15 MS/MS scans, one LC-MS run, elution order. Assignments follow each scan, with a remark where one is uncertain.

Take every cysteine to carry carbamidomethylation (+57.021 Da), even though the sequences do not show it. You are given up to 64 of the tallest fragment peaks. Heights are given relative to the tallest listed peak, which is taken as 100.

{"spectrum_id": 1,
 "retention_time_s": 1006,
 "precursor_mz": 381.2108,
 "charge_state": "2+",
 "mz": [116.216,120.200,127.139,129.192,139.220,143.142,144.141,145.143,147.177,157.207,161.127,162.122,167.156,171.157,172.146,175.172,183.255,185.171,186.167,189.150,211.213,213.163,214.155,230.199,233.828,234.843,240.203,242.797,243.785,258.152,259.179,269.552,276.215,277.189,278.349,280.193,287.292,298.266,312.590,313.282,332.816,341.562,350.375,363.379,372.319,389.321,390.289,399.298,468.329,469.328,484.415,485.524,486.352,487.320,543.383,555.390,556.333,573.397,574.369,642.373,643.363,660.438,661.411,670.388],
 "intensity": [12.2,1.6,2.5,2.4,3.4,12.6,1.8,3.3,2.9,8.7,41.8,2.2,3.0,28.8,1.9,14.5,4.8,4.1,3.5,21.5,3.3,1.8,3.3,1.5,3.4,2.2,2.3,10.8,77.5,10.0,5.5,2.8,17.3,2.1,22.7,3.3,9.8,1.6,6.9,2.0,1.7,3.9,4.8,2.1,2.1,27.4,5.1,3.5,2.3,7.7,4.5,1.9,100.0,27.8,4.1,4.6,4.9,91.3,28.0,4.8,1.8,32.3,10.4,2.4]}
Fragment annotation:
- y2-H2O, 258.152
Proposed peptide: TSSPLTR (0.60) or something unlisted (0.40)
Observed mass: 760.407 Da

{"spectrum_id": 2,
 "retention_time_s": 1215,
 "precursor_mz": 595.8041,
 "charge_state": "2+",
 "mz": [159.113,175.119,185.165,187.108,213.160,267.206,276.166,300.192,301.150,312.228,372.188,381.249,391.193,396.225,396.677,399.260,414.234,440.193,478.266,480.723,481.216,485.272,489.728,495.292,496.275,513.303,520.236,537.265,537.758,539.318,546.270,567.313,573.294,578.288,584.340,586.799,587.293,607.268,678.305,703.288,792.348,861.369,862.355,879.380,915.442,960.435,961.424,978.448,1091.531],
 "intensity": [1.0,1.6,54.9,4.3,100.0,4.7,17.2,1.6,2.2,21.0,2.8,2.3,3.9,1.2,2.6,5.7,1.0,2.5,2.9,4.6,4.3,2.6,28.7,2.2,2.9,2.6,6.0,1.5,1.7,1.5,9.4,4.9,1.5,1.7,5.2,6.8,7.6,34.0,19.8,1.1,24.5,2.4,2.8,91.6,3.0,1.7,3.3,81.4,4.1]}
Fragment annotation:
- int VS-CO, 159.113
- y1, 175.119
- a2, 185.165
- int VS, 187.108
- b2, 213.160
- y2, 276.166
- int LVS, 300.192
- int VSN, 301.150
- b3, 312.228
- int VSNA, 372.188
- b4-H2O, 381.249
- y3, 391.193
- y7++, 396.677
- b4, 399.260
- int LVSN, 414.234
- y8++, 440.193
- y9-H2O++, 480.723
- y9-NH3++, 481.216
- y9++, 489.728
- b5-H2O, 495.292
- b5-NH3, 496.275
- b5, 513.303
- y4, 520.236
- y10-H2O++, 537.265
- y10-NH3++, 537.758
- y10++, 546.270
- b6-NH3, 567.313
- b6, 584.340
- prec-H2O++, 586.799
- prec-NH3++, 587.293
- y5, 607.268
- y6, 678.305
- y7, 792.348
- y8-H2O, 861.369
- y8-NH3, 862.355
- y8, 879.380
- b9, 915.442
- y9-H2O, 960.435
- y9-NH3, 961.424
- y9, 978.448
- y10, 1091.531
Proposed peptide: VLVSNASEDTR (0.99)
Observed mass: 1189.594 Da; Residues the ladder does not order: none

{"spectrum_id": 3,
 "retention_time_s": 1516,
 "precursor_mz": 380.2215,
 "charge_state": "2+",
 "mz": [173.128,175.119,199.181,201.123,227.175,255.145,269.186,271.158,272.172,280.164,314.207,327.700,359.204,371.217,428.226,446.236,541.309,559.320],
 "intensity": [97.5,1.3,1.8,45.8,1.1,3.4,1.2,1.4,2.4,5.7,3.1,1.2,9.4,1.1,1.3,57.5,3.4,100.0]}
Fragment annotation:
- a2, 173.128
- y1, 175.119
- int LL-CO, 199.181
- b2, 201.123
- int LL, 227.175
- y2-NH3, 255.145
- y5-H2O++, 271.158
- y2, 272.172
- y5++, 280.164
- b3, 314.207
- y6-H2O++, 327.700
- y3, 359.204
- prec-H2O++, 371.217
- y4-H2O, 428.226
- y4, 446.236
- y5-H2O, 541.309
- y5, 559.320
Proposed peptide: SLLSSPR (0.99)
Observed mass: 758.428 Da; Residues the ladder does not order: S1-L2

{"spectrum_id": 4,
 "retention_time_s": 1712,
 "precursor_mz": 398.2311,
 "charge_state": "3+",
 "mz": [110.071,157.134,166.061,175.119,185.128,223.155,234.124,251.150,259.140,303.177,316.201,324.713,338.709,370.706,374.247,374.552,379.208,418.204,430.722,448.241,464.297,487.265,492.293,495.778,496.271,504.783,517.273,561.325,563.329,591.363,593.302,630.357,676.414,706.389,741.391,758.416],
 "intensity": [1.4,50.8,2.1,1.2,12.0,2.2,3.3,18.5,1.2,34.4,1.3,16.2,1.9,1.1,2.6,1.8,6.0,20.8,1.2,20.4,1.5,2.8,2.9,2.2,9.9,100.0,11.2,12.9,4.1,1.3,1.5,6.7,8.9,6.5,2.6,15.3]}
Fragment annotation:
- imm H, 110.071
- a2, 157.134
- y1, 175.119
- b2, 185.128
- int LH-CO, 223.155
- int LH, 251.150
- y4++, 259.140
- y2, 303.177
- b6++, 338.709
- y6-H2O++, 370.706
- y9+++, 374.552
- int LHQ, 379.208
- y3, 418.204
- y7++, 448.241
- int ILHQ, 492.293
- y8-H2O++, 495.778
- y8-NH3++, 496.271
- y8++, 504.783
- y4, 517.273
- y9++, 561.325
- b5, 563.329
- y5, 630.357
- b6, 676.414
- y6-NH3, 741.391
- y6, 758.416
Proposed peptide: AILHQLVDQR (0.99)
Observed mass: 1191.671 Da; Residues the ladder does not order: none

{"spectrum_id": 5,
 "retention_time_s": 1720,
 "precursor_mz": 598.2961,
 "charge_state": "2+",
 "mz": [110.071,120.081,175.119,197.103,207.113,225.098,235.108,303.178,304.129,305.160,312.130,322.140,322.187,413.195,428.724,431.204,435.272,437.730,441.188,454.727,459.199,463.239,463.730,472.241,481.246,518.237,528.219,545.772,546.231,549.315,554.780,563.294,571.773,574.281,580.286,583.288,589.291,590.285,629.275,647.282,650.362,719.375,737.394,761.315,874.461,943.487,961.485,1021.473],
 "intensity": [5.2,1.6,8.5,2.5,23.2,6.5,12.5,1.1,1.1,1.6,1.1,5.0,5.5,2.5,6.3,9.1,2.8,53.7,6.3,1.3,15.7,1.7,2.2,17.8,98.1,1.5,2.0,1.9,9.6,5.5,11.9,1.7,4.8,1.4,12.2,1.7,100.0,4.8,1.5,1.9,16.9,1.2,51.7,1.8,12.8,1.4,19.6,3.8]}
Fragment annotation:
- imm H, 110.071
- imm F, 120.081
- y1, 175.119
- int SH-CO, 197.103
- a2, 207.113
- int SH, 225.098
- b2, 235.108
- b3-H2O, 304.129
- y2-NH3, 305.160
- int SHS, 312.130
- b3, 322.140
- y2, 322.187
- y7-H2O++, 428.724
- a4, 431.204
- y3, 435.272
- y7++, 437.730
- b4-H2O, 441.188
- b4, 459.199
- y8-H2O++, 472.241
- y8++, 481.246
- a5, 518.237
- b5-H2O, 528.219
- y9-H2O++, 545.772
- b5, 546.231
- y4, 549.315
- y9++, 554.780
- prec-H2O++, 589.291
- b6, 647.282
- y5, 650.362
- y6, 737.394
- b7, 761.315
- y7, 874.461
- y8, 961.485
- b9, 1021.473
Proposed peptide: SFSHSTNLFR (0.99)
Observed mass: 1194.578 Da; Residues the ladder does not order: none

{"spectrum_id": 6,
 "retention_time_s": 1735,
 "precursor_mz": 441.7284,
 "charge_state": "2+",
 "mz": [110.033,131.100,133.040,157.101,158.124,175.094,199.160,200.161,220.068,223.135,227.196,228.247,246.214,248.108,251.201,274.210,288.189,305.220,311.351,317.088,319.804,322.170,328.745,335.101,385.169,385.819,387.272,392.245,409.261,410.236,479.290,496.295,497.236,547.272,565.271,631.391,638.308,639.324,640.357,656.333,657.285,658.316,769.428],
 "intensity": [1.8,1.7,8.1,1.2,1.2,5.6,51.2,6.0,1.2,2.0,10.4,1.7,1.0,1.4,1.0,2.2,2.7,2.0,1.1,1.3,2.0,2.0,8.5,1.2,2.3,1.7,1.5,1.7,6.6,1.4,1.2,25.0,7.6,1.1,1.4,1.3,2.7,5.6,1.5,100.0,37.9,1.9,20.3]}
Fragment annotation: none
Proposed peptide: LLCSSFR (0.60) or something unlisted (0.40)
Observed mass: 881.442 Da

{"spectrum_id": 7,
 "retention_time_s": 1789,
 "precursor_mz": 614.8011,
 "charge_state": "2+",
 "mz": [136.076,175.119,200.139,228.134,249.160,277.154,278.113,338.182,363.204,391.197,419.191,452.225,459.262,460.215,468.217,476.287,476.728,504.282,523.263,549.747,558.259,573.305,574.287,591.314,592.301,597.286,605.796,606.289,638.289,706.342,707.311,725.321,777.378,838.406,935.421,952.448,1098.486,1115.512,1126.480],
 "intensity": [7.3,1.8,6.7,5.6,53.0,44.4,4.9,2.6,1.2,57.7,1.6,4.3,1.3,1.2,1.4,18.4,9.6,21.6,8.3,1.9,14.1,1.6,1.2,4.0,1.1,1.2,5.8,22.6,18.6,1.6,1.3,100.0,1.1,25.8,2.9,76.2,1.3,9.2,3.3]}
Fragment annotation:
- imm Y, 136.076
- y1, 175.119
- int NI-CO, 200.139
- int NI, 228.134
- a2, 249.160
- b2, 277.154
- int YN, 278.113
- y2, 338.182
- a3, 363.204
- b3, 391.197
- y3, 452.225
- y8-NH3++, 468.217
- a4, 476.287
- y8++, 476.728
- b4, 504.282
- y4, 523.263
- y9-NH3++, 549.747
- y9++, 558.259
- b5-H2O, 573.305
- b5-NH3, 574.287
- b5, 591.314
- prec-H2O++, 605.796
- prec-NH3++, 606.289
- y5, 638.289
- b6, 706.342
- y6-H2O, 707.311
- y6, 725.321
- b7, 777.378
- y7, 838.406
- y8-NH3, 935.421
- y8, 952.448
- y9-NH3, 1098.486
- y9, 1115.512
Proposed peptide: IYNISDANYR (0.99)
Observed mass: 1227.588 Da; Residues the ladder does not order: none

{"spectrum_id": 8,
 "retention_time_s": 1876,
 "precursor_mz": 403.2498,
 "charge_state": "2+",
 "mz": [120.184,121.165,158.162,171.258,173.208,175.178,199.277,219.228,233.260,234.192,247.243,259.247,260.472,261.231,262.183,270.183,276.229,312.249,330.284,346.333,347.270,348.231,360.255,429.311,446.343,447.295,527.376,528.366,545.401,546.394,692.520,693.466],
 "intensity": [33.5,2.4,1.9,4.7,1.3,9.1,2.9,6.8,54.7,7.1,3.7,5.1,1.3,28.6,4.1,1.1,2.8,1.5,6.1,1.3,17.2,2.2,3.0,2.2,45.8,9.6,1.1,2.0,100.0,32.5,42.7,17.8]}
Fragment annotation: none
Proposed peptide: IFVVATR (0.60) or something unlisted (0.40)
Observed mass: 804.485 Da

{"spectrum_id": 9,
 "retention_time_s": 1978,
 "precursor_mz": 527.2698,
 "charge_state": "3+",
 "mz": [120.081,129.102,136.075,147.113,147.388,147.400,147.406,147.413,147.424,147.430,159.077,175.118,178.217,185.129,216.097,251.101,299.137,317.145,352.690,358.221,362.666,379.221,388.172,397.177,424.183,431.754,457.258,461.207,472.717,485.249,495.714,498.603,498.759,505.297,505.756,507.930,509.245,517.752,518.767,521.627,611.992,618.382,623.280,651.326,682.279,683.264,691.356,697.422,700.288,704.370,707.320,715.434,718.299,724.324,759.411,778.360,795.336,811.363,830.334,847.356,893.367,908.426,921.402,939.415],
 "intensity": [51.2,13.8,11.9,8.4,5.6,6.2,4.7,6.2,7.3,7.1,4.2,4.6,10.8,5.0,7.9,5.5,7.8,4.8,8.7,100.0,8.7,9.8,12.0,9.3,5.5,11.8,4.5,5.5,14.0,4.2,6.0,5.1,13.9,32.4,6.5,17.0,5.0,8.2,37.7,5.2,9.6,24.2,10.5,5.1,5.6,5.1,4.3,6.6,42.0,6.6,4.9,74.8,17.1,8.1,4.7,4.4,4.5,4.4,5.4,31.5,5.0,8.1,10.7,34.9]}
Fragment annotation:
- imm F, 120.081
- y1-H2O, 129.102
- y1, 147.113
- int AS, 159.077
- int TN, 216.097
- y7++, 358.221
- y8++, 431.754
- y5, 505.297
- y6, 618.382
- y7-H2O, 697.422
- b7-H2O, 700.288
- y7, 715.434
- b7, 718.299
- b8-H2O, 847.356
Proposed peptide: TQTNASDFPIGTSLK (0.90)
Observed mass: 1578.788 Da; Residues the ladder does not order: T1-D7, G11-L14

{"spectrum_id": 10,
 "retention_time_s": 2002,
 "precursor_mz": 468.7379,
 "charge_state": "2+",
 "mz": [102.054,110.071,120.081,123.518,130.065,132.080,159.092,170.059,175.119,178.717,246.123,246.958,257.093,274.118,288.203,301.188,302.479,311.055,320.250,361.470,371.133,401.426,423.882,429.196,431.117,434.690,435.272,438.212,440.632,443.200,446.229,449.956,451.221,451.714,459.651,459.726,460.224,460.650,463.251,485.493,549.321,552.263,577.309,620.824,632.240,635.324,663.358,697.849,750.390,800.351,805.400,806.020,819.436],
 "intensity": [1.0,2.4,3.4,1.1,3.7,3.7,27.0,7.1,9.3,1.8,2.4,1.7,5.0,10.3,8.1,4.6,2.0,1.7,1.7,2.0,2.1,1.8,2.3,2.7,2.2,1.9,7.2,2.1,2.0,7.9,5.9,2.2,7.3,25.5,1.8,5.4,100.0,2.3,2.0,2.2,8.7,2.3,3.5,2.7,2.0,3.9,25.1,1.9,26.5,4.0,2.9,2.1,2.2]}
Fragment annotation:
- imm F, 120.081
- imm W, 159.092
- y1, 175.119
- a2, 246.123
- b2, 274.118
- y2, 288.203
- b3-NH3, 371.133
- y3, 435.272
- prec-NH3++, 460.224
- y5, 663.358
- y6, 750.390
Proposed peptide: WSNNFIR (0.99)
Observed mass: 935.461 Da; Residues the ladder does not order: none

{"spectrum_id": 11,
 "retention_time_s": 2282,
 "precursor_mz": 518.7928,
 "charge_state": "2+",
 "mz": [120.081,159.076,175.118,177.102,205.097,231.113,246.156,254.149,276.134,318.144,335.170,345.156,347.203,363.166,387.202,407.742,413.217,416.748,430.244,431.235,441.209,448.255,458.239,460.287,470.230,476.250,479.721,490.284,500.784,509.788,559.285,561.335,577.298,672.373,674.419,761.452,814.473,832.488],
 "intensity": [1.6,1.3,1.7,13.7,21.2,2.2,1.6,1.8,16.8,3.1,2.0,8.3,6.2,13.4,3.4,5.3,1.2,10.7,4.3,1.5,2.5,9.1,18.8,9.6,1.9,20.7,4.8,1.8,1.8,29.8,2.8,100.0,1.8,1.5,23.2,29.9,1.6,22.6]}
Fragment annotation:
- imm F, 120.081
- int AS, 159.076
- y1, 175.118
- a2, 177.102
- b2, 205.097
- y2, 246.156
- b3, 276.134
- a4, 335.170
- b4-H2O, 345.156
- y3, 347.203
- b4, 363.166
- y8-H2O++, 407.742
- y8++, 416.748
- a5, 448.255
- b5-H2O, 458.239
- y4, 460.287
- b5, 476.250
- y9++, 490.284
- prec-H2O++, 509.788
- b6-H2O, 559.285
- y5, 561.335
- b6, 577.298
- b7-H2O, 672.373
- y6, 674.419
- y7, 761.452
- y8-H2O, 814.473
- y8, 832.488
Proposed peptide: GFASITITAR (0.99)
Observed mass: 1035.571 Da; Residues the ladder does not order: none

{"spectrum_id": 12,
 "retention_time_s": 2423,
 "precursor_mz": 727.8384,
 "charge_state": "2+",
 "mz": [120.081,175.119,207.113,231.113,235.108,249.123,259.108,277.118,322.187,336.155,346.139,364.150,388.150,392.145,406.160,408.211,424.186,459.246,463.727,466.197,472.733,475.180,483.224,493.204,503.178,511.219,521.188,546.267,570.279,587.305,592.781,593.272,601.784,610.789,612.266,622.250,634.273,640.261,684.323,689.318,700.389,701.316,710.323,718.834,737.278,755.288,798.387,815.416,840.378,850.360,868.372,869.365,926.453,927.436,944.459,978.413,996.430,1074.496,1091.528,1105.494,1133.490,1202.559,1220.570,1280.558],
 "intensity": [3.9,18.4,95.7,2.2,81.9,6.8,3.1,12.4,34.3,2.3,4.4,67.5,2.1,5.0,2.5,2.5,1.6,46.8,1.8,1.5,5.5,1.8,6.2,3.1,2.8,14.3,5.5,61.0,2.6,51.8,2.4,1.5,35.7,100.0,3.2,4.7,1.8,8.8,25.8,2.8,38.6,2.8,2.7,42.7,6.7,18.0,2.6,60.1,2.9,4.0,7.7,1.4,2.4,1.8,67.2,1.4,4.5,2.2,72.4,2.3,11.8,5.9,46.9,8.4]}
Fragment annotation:
- imm F, 120.081
- y1, 175.119
- a2, 207.113
- b2, 235.108
- int FE-CO, 249.123
- int FE-H2O, 259.108
- int FE, 277.118
- y2, 322.187
- a3, 336.155
- b3-H2O, 346.139
- b3, 364.150
- int EFE-H2O, 388.150
- int FED, 392.145
- int EFE, 406.160
- y6++, 408.211
- int FEF, 424.186
- y3, 459.246
- y7-H2O++, 463.727
- y7++, 472.733
- a4, 483.224
- b4-H2O, 493.204
- b4, 511.219
- int EFED, 521.188
- y8++, 546.267
- y4-NH3, 570.279
- y4, 587.305
- y9-H2O++, 601.784
- y9++, 610.789
- a5, 612.266
- b5-H2O, 622.250
- b5, 640.261
- y10++, 684.323
- y5, 700.389
- prec-H2O++, 718.834
- b6-H2O, 737.278
- b6, 755.288
- y6-NH3, 798.387
- y6, 815.416
- a7, 840.378
- b7-H2O, 850.360
- b7, 868.372
- y7-H2O, 926.453
- y7-NH3, 927.436
- y7, 944.459
- b8-H2O, 978.413
- b8, 996.430
- y8-NH3, 1074.496
- y8, 1091.528
- a9, 1105.494
- b9, 1133.490
- y9-H2O, 1202.559
- y9, 1220.570
- b10, 1280.558
Proposed peptide: SFEFEDIQHFR (0.99)
Observed mass: 1453.662 Da; Residues the ladder does not order: none

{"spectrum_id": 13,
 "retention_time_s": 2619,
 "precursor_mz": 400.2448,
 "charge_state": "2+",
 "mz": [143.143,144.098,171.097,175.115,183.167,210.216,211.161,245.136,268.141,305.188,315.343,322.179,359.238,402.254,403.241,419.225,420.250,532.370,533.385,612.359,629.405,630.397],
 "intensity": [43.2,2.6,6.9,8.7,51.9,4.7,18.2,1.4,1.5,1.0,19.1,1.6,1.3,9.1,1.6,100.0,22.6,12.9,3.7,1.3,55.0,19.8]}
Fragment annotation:
- y5-NH3, 612.359
Proposed peptide: GLPLPFR (0.60) or something unlisted (0.40)
Observed mass: 798.475 Da

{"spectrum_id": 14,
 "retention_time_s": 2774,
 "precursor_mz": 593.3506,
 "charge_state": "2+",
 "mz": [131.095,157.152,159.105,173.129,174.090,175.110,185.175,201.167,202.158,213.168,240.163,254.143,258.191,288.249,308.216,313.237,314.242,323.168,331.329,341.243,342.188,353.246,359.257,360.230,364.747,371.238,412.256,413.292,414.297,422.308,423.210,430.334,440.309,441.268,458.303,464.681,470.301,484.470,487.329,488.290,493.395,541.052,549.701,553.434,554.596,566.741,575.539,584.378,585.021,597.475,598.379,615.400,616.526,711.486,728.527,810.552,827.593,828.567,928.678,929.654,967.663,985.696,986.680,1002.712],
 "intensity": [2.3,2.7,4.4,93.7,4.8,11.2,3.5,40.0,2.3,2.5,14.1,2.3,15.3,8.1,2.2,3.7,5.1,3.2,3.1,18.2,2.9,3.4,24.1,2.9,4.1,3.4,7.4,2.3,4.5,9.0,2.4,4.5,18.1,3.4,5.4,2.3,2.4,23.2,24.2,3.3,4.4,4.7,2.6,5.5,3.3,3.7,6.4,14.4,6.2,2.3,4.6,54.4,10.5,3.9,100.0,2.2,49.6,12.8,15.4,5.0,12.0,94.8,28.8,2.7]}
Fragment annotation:
- a2, 173.129
Proposed peptide: SLGTVLQQALR (0.60) or something unlisted (0.40)
Observed mass: 1184.687 Da

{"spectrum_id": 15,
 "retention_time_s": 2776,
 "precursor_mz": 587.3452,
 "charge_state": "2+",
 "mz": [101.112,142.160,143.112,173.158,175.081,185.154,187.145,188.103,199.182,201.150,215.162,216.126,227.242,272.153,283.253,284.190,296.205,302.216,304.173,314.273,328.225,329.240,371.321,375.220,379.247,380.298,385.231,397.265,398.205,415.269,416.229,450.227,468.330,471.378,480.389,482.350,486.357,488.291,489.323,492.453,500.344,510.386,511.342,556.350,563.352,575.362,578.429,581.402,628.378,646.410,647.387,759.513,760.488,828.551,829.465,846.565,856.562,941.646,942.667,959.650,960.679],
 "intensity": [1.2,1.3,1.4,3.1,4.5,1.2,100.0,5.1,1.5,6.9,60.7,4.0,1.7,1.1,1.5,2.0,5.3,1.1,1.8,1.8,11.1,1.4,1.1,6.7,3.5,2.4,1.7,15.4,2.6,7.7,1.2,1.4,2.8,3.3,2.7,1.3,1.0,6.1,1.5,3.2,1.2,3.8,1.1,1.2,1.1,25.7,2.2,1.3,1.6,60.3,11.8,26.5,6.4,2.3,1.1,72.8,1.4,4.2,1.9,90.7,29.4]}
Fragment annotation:
- a2, 187.145
- b3, 328.225
- y4, 488.291
Proposed peptide: TILSIASLAER (0.60) or something unlisted (0.40)
Observed mass: 1172.676 Da

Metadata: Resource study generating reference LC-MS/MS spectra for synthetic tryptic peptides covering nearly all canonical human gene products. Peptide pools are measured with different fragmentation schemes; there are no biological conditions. Conditions of this sample: run type: standard. Frag. method: HCD. Material: synthetic peptides.